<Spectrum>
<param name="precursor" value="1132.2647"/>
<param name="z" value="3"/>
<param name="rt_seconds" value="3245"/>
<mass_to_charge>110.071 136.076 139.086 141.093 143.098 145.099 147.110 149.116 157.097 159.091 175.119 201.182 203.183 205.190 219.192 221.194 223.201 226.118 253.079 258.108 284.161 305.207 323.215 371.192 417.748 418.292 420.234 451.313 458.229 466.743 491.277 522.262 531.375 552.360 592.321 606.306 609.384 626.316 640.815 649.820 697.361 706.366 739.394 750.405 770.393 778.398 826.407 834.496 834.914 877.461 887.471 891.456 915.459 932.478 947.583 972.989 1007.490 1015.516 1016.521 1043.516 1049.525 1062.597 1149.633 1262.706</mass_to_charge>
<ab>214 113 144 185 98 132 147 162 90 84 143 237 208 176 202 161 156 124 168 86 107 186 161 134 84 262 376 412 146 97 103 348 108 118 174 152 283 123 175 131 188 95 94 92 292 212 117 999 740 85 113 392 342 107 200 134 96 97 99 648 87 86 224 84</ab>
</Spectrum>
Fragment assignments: y1 +K[+304.2054] = 451.313, y2 +T = 552.360, y3 +G = 609.384, y5 +PQ = 834.496, y5²⁺ = 417.748, y6 +L = 947.583, y7 +D = 1062.597, y8 +S = 1149.633, y9 +L = 1262.706, b1 +[+304.2054]-D = 420.234, b2 +A = 491.277, b3 +T = 592.321, b4 +W = 778.398, b5 +H = 915.459, b5²⁺ = 458.229, b6 +Q = 1043.516, b6²⁺ = 522.262, b8²⁺ +PA = 606.306, b9²⁺ +S = 649.820, b10²⁺ +L = 706.366, b11²⁺ +Q = 770.393, b12²⁺ +E = 834.914, b13²⁺ +L = 891.456, b14²⁺ +Y = 972.989, b9-H2O²⁺ = 640.815, b10-H2O²⁺ = 697.361, b12-NH3²⁺ = 826.407, b15-H2O²⁺ = 1007.490, a4 = 750.405, a6 = 1015.516, internal QP = 226.118, internal QE = 258.108, internal LQE = 371.192, H immonium = 110.071, Y immonium = 136.076, W immonium = 159.091, a6 isotope = 1016.521
Leading candidate: [+304.2054]-DATWHQPASLQELYSTLSDLPQGTK[+304.2054]
Confidence: very high
Modified residues: an iTRAQ 8-plex tag on the N-terminus and an iTRAQ 8-plex tag on K25 | Theoretical neutral mass: 3393.7666 Da | Error: +1.7 ppm | Matched intensity: 68% | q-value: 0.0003 | Measured neutral mass: 3393.772 Da | Order taken from the database: P7-A8, S15-T16, P21-Q22

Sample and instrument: Organism(s): Penaeus vannamei. Conditions of this sample: material: hepatopancreas; treatment: white spot syndrome virus infection; time: 12 h post infection. Proteins were cut into peptides with trypsin. Tandem mass spectra were obtained on Q Exactive HF.